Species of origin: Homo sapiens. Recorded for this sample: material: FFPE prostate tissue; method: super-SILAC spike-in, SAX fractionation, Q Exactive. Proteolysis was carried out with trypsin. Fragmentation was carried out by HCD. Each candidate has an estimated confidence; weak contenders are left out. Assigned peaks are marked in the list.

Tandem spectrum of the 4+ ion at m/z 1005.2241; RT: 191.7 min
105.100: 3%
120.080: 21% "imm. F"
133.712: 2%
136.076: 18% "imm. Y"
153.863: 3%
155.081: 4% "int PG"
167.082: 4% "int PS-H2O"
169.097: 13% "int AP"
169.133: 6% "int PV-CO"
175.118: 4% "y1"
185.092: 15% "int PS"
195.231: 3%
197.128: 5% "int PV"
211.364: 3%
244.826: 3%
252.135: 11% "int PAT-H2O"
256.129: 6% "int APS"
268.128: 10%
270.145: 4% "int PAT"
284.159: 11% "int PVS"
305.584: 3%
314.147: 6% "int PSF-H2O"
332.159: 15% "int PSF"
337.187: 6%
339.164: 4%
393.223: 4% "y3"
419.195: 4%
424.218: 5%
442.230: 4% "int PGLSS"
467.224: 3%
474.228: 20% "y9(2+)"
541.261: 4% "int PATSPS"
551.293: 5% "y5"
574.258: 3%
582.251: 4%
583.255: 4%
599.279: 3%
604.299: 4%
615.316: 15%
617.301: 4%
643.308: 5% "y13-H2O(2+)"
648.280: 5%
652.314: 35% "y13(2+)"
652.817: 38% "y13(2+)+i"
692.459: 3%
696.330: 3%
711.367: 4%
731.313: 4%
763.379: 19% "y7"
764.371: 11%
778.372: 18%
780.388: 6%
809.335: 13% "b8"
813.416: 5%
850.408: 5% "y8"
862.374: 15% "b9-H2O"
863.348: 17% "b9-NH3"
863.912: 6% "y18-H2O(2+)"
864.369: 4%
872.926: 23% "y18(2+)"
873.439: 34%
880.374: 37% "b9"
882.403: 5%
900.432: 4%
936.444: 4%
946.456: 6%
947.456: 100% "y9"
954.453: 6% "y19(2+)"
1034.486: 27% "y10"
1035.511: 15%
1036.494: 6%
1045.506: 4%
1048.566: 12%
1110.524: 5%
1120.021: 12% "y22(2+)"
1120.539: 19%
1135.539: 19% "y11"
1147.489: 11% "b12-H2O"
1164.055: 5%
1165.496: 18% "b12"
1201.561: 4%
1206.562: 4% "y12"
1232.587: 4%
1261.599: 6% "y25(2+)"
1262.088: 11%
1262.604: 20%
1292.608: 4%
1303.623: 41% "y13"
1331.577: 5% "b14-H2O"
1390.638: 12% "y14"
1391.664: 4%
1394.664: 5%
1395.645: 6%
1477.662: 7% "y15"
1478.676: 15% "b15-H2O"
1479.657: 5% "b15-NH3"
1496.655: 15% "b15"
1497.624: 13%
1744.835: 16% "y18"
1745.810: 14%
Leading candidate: QSSASGYQAPSTPSFPVSPAYYPGLSSPATSPSPDSAAFR
Match confidence: good
Molecular formula: C179H261N45O61
Monoisotopic mass: 4016.8705 Da
Precursor error: -0.8 ppm
Cleavages seen: 19 of 39
Organism: Homo sapiens
Order not shown by the fragments: Q1-Q8, P10-T12, P13-F15, P16-S18, P19-Y21, P23-L25, P34-D35, S36-A37, A38-F39